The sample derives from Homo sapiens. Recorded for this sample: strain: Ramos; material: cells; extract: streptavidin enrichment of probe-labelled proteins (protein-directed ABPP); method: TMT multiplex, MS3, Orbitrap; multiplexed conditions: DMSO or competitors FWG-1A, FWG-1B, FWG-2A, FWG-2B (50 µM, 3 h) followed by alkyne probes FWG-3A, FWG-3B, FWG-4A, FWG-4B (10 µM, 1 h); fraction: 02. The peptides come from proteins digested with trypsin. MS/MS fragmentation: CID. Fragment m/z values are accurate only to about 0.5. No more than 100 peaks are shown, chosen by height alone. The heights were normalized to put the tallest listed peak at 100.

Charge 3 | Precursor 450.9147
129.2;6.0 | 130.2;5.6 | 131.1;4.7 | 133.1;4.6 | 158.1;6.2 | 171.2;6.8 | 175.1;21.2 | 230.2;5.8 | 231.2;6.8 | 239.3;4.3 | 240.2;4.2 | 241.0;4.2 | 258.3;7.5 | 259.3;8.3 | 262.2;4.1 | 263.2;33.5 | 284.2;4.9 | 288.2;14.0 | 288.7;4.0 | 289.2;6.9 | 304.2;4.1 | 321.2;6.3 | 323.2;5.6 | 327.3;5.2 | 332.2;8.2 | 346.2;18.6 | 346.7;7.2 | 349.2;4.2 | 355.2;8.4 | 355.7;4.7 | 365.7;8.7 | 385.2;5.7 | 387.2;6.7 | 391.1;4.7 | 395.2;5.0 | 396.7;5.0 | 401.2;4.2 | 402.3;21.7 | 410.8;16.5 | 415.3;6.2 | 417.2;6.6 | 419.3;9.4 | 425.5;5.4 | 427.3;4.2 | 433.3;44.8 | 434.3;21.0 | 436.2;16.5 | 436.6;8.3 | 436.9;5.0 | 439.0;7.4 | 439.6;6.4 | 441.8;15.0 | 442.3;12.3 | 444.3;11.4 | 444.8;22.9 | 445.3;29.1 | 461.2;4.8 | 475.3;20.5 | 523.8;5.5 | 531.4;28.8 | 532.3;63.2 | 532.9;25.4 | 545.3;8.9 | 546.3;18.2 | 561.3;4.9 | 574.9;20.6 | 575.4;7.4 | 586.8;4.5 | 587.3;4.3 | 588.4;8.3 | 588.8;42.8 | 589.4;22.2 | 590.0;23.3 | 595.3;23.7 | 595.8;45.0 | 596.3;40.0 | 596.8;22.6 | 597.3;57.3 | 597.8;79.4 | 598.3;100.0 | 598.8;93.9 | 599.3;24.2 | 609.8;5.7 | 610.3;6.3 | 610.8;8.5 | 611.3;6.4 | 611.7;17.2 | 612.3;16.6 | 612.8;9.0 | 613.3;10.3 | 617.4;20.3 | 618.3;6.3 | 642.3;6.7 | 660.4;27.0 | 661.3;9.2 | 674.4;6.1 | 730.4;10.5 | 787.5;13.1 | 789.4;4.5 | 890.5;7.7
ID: [TMTpro]-RTEEENLR
ID confidence: 0.99
Elemental formula: C49[13C]7H96N16[15N]2O20 | Cleavages seen: 7 of 7 | Taxon: Homo sapiens | Residues whose order the peaks leave open: none
Identified fragments: 175.1 y1, 288.2 y2, 346.2 b3 2+, 395.2 y6 2+, 402.3 y3, 410.8 b4 2+, 433.3 a1, 445.3 precursor-H2O 3+, 461.2 b1, 475.3 b5 2+, 531.4 y4, 532.3 b6 2+, 545.3 b2-NH3, 588.8 b7 2+, 660.4 y5, 661.3 y5 isotope, 789.4 y6, 890.5 y7